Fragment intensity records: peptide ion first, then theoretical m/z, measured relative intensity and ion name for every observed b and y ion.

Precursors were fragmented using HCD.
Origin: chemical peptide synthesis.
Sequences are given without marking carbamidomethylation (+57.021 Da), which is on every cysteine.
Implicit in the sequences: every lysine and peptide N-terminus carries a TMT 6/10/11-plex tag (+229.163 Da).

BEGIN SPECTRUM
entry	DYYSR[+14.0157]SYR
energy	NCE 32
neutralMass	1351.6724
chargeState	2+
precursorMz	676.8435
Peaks
  504.749/100 [y(7)^2]
  345.197/28 [b(1)]
  175.119/15 [y(1)]
  1008.490/10 [y(7)]
  589.788/9 [b(7)^2]
  1178.568/8 [b(7)]
  508.260/6 [b(2)]
  671.324/6 [b(3)]
  338.182/3 [y(2)]
  425.214/3 [y(3)]
  758.356/3 [b(4)]
  464.740/2 [b(5)^2]
  595.331/2 [y(4)]
  845.426/2 [y(6)]
  423.217/1 [y(6)^2]
END SPECTRUM

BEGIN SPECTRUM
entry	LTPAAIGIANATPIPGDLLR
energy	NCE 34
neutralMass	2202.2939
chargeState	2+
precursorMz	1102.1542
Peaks
  444.302/100 [b(2)]
  343.254/59 [b(1)]
  401.287/52 [y(3)]
  1407.795/41 [y(14)]
  880.525/39 [y(8)]
  670.388/37 [y(6)]
  683.429/37 [b(5)]
  796.513/31 [b(6)]
  1760.006/30 [y(18)]
  1237.690/24 [y(12)]
  612.392/19 [b(4)]
  853.534/18 [b(7)]
  966.619/18 [b(8)]
  175.119/17 [y(1)]
  1323.783/14 [b(12)]
  981.573/12 [y(9)]
  1166.653/12 [y(11)]
  1520.880/11 [y(15)]
  1037.656/10 [b(9)]
  1052.610/10 [y(10)]
  1222.736/10 [b(11)]
  1533.920/10 [b(14)]
  1151.699/7 [b(10)]
  1591.917/7 [y(16)]
  1861.054/7 [y(19)]
  1350.774/6 [y(13)]
  288.203/3 [y(2)]
  516.314/3 [y(4)]
  573.336/3 [y(5)]
  1803.021/3 [b(17)]
END SPECTRUM

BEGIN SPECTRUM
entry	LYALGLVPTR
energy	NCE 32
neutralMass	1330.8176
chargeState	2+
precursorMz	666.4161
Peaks
  989.578/100 [y(9)]
  959.613/93 [b(7)]
  343.254/88 [b(1)]
  860.544/79 [b(6)]
  175.119/58 [y(1)]
  747.460/47 [b(5)]
  826.515/45 [y(8)]
  577.355/43 [b(3)]
  642.393/43 [y(6)]
  373.219/42 [y(3)]
  506.318/42 [b(2)]
  690.439/35 [b(4)]
  755.477/32 [y(7)]
  472.288/13 [y(4)]
  1157.713/13 [b(9)]
  585.372/6 [y(5)]
  276.167/3 [y(2)]
END SPECTRUM